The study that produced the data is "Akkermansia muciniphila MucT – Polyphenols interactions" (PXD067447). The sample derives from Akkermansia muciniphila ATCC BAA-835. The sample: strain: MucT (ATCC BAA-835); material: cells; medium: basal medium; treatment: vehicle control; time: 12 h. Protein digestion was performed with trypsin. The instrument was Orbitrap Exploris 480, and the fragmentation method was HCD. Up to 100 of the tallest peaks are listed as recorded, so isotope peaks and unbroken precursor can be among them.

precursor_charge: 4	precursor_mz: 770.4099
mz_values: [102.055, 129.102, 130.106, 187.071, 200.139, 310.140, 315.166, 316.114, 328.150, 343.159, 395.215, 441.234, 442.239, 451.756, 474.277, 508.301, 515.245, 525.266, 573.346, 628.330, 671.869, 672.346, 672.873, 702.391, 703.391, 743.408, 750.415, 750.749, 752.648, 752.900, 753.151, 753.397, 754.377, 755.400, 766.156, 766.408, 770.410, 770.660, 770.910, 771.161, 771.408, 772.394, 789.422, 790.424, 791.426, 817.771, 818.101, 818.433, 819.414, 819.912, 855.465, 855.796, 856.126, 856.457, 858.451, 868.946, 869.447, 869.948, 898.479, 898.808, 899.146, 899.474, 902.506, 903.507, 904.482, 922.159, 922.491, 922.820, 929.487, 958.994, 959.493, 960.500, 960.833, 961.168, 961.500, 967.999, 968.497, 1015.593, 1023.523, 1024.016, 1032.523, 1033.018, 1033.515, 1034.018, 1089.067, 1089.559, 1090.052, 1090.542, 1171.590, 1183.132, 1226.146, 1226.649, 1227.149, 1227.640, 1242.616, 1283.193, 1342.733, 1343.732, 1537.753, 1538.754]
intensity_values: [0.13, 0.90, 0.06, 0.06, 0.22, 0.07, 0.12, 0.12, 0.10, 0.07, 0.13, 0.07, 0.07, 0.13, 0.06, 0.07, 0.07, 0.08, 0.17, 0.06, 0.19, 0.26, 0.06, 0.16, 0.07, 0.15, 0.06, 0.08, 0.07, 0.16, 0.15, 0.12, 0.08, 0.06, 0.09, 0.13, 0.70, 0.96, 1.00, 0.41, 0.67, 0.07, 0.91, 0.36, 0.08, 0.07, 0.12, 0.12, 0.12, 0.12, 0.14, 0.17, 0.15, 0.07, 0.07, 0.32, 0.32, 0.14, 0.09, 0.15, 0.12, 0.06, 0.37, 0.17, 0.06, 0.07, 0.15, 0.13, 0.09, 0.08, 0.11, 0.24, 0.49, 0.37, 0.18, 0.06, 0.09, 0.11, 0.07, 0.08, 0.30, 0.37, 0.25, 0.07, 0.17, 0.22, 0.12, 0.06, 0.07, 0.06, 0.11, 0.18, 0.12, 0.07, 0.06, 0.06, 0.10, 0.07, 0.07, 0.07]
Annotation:
474.277  y4
573.346  y5 +V
702.391  y6 +E
789.422  y7 +S
395.215  y7^2
902.506  y8 +I
451.756  y8^2
1015.593  y9 +L
508.301  y9^2
1342.733  y12 +PTE
671.869  y12^2
750.415  y19^3
1226.146  y21^2 +SD
817.771  y21^3
855.465  y22^3 +L
898.479  y23^3 +E
922.159  y24^3 +A
960.500  y25^3 +D
752.648  y26^4 +K
200.139  b2 +AK
315.166  b3 +D
515.245  b5 +AE
628.330  b6 +L
819.414  b14^2
868.946  b15^2 +V
967.999  b17^2 +PT
1032.523  b18^2 +E
1089.067  b19^2 +L
129.102  y1-H2O
772.394  y7-NH3
958.994  b17-H2O^2
959.493  b17-NH3^2
1023.523  b18-H2O^2
766.156  prec-NH3^4
770.410  prec^4
187.071  DA internal
310.140  PTE-H2O internal
316.114  DAE internal
328.150  PTE internal
441.234  PTEL internal
102.055  immonium E
130.106  y1-H2O+i
703.391  y6+i
750.749  y19^3+i
752.900  y26^4+i
753.151  y26^4+2i
753.397  y26^4+3i
766.408  prec-NH3^4+i
770.660  prec^4+i
770.910  prec^4+2i
771.161  prec^4+3i
790.424  y7+i
791.426  y7+2i
818.101  y21^3+i
818.433  y21^3+2i
819.912  b14^2+i
855.796  y22^3+i
856.126  y22^3+2i
856.457  y22^3+3i
869.447  b15^2+i
869.948  b15^2+2i
898.808  y23^3+i
899.146  y23^3+2i
899.474  y23^3+3i
903.507  y8+i
922.491  y24^3+i
922.820  y24^3+2i
960.833  y25^3+i
961.168  y25^3+2i
961.500  y25^3+3i
968.497  b17^2+i
1024.016  b18-H2O^2+i
1033.018  b18^2+i
1033.515  b18^2+2i
1034.018  b18^2+3i
1226.649  y21^2+i
1227.149  y21^2+2i
1227.640  y21^2+3i
1343.732  y12+i
Candidates, best first: {"AKDAELSDFIYRVEVPTELISEVRNGK": "99%"}
Intensity explained: 86%; Bonds covered: 16 of 26; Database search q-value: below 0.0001; Protein: Transcription termination/antitermination protein NusG (nusG, B2UQY7); Position in protein: 32-58; Organism: Akkermansia muciniphila; Measured neutral mass: 3077.610 Da